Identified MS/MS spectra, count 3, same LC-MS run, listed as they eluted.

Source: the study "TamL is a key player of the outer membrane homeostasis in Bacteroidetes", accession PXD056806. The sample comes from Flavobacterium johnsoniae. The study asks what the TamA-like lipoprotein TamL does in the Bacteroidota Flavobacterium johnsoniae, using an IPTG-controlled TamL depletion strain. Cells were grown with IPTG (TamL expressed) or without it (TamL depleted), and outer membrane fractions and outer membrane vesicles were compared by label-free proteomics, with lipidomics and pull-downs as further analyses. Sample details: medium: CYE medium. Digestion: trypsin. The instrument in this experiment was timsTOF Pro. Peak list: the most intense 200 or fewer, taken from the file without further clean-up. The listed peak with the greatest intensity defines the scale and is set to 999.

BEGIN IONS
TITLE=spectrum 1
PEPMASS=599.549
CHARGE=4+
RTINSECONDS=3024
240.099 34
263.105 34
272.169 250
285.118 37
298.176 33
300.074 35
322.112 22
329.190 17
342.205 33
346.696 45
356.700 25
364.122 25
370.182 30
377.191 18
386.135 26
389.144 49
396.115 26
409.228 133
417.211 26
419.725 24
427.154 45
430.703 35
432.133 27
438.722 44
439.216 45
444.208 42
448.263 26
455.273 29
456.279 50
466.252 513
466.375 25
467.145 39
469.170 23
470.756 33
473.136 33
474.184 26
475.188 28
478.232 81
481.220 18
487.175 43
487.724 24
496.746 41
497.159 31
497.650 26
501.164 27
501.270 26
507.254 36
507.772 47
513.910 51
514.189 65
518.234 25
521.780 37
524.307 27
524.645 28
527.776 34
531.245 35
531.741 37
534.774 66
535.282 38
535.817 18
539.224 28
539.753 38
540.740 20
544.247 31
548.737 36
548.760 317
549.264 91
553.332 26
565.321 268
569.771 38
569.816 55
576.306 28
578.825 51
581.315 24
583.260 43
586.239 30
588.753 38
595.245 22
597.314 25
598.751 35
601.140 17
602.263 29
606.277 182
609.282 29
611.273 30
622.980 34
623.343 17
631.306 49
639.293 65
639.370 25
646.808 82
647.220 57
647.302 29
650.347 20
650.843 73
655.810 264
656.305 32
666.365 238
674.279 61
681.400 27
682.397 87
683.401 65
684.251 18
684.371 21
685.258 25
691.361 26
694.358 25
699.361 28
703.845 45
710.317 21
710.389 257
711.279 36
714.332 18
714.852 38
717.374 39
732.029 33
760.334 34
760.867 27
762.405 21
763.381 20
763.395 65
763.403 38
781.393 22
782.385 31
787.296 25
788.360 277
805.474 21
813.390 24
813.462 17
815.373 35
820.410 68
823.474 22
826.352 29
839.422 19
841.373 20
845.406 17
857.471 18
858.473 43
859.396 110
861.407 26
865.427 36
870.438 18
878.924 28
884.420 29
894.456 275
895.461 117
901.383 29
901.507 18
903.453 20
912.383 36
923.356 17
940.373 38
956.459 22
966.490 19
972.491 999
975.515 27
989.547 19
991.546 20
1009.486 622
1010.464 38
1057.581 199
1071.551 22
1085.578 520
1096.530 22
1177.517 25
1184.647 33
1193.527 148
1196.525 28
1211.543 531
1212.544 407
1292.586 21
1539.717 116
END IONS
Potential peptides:
  LANRPSAFDLVDSNGGNTVGHPR at M+1: 90%
Fragment matches: 272.17 (y2), 346.70 (b7-H2O^2+), 409.23 (y3), 438.72 (y9-H2O^2+), 439.22 (y9-NH3^2+), 455.27 (b4), 466.25 (y4), 478.23 (b9-NH3^2+), 534.77 (b10-NH3^2+), 539.75 (y11-NH3^2+), 565.32 (y5), 631.31 (internal-PSAFDL), 639.37 (b6), 646.81 (y13-NH3^2+), 647.30 (y19^3+), 650.35 (b12^2+), 650.84 (b12^2+ M+1), 666.37 (y6), 682.40 (a7), 683.40 (a7 M+1), 699.36 (y20^3+), 710.39 (b7), 760.87 (y15-NH3^2+), 762.41 (y7-H2O), 763.40 (y7-NH3), 763.40 (y7-H2O M+1), 820.41 (y8-NH3), 857.47 (b8), 858.47 (b8 M+1), 894.46 (y9), 895.46 (y9 M+1), 956.46 (b19-NH3^2+), 972.49 (b9), 1057.58 (a10), 1085.58 (b10), 1096.53 (y21-H2O^2+), 1184.65 (b11), 1193.53 (y12-NH3), 1292.59 (y13-NH3)

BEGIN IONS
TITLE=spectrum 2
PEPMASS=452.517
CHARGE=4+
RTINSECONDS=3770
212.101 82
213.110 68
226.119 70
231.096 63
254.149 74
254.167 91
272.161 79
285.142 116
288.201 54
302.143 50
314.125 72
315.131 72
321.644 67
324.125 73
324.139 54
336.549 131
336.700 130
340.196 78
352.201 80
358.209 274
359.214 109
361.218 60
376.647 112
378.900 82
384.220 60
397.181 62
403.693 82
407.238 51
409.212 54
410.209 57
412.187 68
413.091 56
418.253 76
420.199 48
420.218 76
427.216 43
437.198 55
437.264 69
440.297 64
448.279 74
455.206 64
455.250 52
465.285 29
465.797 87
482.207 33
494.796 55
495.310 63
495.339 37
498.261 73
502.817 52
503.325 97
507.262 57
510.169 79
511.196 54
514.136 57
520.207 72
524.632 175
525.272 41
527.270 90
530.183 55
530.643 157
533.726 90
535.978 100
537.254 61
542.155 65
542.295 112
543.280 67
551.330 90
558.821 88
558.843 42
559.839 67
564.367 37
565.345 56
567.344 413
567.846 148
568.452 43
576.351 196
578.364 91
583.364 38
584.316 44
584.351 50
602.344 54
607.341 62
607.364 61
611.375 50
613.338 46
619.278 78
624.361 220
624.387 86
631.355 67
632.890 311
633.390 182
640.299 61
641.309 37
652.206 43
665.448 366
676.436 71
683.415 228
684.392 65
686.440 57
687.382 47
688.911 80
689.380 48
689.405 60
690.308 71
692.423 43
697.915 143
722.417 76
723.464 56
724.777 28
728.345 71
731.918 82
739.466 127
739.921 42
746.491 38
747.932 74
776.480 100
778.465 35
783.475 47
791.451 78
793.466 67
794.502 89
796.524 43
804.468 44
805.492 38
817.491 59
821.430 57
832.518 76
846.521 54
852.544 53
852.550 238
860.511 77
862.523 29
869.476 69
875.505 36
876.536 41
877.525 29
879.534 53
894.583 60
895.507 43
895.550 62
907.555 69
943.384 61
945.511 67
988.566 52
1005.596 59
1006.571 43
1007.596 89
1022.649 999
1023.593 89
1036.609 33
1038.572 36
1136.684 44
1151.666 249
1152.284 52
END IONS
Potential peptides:
  ALQTELEGLLRPKPNK: 90%
Fragment matches: 358.21 (y3), 359.21 (y3 M+1), 418.25 (y7-NH3^2+), 440.30 (internal-GLLR), 465.29 (y12^3+), 495.34 (internal-LRPK), 503.33 (y9-NH3^2+), 525.27 (b5-H2O), 543.28 (b5), 567.34 (y10-H2O^2+), 567.85 (y10-H2O^2+ M+1), 576.35 (y10^2+), 583.36 (y5), 624.39 (y11-NH3^2+), 632.89 (y11^2+), 633.39 (y11^2+ M+1), 688.91 (y12-NH3^2+), 739.47 (y6), 747.93 (y13^2+), 852.55 (y7), 1022.65 (y9)

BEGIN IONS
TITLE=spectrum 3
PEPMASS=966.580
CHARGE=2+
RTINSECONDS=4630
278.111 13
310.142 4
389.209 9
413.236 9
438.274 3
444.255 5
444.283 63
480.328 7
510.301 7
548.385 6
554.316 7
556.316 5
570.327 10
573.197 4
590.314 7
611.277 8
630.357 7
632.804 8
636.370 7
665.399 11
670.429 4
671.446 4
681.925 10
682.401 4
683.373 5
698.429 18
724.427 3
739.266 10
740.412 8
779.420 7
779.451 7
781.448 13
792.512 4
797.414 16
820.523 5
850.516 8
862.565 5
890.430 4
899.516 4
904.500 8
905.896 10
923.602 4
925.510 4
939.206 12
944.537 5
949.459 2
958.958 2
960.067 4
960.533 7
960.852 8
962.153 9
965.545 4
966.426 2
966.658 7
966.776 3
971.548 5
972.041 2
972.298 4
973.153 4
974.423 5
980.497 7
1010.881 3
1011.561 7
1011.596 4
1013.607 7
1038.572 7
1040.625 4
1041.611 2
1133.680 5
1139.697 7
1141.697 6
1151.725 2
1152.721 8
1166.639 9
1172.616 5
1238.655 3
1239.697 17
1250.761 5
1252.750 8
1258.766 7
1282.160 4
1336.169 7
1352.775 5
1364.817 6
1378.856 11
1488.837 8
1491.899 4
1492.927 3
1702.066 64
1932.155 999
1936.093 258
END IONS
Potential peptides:
  ETPLIQVIDRPILPLSK: 90%
Fragment matches: 310.14 (b3-H2O), 444.28 (y4), 554.32 (b5), 781.45 (b7), 923.60 (y8), 1151.73 (y10), 1250.76 (y11), 1378.86 (y12), 1491.90 (y13), 1702.07 (y15), 1932.16 (p)